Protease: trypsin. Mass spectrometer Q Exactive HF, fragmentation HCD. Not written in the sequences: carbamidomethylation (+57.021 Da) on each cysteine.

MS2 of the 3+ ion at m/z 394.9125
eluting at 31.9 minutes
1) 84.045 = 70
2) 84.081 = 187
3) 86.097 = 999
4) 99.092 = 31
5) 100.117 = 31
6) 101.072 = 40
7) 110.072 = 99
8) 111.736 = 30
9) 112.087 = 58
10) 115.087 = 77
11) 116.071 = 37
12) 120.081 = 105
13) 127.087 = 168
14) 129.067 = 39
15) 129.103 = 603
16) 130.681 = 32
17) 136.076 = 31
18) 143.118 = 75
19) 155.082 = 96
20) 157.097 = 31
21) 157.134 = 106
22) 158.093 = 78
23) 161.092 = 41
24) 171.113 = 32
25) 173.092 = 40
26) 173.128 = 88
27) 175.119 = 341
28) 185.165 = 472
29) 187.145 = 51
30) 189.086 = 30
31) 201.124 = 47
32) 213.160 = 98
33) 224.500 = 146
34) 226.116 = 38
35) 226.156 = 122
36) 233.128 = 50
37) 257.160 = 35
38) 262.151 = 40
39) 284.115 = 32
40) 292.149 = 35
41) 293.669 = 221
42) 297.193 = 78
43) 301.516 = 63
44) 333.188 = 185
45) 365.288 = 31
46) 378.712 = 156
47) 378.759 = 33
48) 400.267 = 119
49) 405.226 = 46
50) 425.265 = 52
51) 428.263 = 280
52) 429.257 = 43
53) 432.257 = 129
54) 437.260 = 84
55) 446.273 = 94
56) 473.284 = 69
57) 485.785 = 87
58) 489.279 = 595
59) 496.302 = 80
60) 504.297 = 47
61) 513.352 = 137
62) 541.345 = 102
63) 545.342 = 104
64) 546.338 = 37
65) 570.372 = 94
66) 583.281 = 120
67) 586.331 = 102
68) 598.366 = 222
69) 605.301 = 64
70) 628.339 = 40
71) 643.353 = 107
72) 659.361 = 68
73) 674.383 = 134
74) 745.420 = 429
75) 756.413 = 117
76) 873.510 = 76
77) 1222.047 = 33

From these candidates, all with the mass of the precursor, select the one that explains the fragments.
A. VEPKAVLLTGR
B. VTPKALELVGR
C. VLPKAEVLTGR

Answer: C
b and y ions matched in the spectrum: 3 for A, 2 for B and 10 for C.

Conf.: high, 99%
Peak identities:
y1	175.119
y3	333.188
y4	446.273
y5	545.342
y6	674.383
y7	745.420
y8	873.510
y8²⁺	437.260
y9²⁺	485.785
b2	213.160
y1-NH3	158.093
y4-H2O	428.263
b10-NH3²⁺	496.302
a2	185.165
int. PKA	297.193
Imm-E-H2O	84.045
Imm-K-NH3	84.081
Imm-L/I	86.097
Imm-R-NH3	112.087
Likely interfering peptide: RLSALGPGGLSR (3+, m/z 395.24): y2 262.151, y4 432.257, y5 489.279, b5 541.345, y6 586.331, b6 598.366, y7 643.353